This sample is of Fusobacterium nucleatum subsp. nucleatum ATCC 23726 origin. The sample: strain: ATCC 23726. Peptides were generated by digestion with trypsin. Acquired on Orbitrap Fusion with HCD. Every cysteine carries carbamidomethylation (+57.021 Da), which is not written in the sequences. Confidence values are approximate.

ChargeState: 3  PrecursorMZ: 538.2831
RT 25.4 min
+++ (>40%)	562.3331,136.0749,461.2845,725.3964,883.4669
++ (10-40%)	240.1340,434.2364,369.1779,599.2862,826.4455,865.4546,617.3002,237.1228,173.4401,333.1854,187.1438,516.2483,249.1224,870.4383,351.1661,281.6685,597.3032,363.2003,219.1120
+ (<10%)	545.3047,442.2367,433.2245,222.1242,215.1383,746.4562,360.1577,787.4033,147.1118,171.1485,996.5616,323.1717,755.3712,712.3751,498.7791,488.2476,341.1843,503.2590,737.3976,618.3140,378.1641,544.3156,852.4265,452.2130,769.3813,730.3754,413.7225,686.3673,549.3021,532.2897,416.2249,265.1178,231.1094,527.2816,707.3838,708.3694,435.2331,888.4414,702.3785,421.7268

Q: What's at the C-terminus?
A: Lysine, written K.

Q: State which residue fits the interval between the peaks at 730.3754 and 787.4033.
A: Gap: 57.0279 | Match: glycine (G) | Residue mass: 57.0215

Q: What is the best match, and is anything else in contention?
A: (pyro)-QKEFTLGTYTGTRK (99%)

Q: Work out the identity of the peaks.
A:
- imm. Y, 136.0749
- y1, 147.1118
- TL-CO internal, 187.1438
- TL internal, 215.1383
- b2-H2O, 222.1242
- TY-CO internal, 237.1228
- b2, 240.1340
- FT internal, 249.1224
- TY internal, 265.1178
- y5++, 281.6685
- a3, 341.1843
- b3-H2O, 351.1661
- EFT-H2O internal, 360.1577
- y6++, 363.2003
- b3, 369.1779
- EFT internal, 378.1641
- y7++, 413.7225
- TGTR internal, 416.2249
- y8-H2O++, 433.2245
- y8++, 442.2367
- y4, 461.2845
- y9++, 498.7791
- b4, 516.2483
- y5-H2O, 544.3156
- y5-NH3, 545.3047
- y10++, 549.3021
- y5, 562.3331
- b5-H2O, 599.2862
- b5, 617.3002
- y6-H2O, 707.3838
- y6-NH3, 708.3694
- b6-H2O, 712.3751
- y6, 725.3964
- b6, 730.3754
- b7-H2O, 769.3813
- b7, 787.4033
- y7, 826.4455
- y8-H2O, 865.4546
- b8-H2O, 870.4383
- y8, 883.4669
- b8, 888.4414
- y9, 996.5616

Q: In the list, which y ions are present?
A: y1, y4, y5, y6, y7, y8, y9 and y10.

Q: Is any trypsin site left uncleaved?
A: Number missed: 2, directly after K2 and R13.

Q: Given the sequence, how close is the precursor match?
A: Computed m/z 538.2825, giving +1.1 ppm error.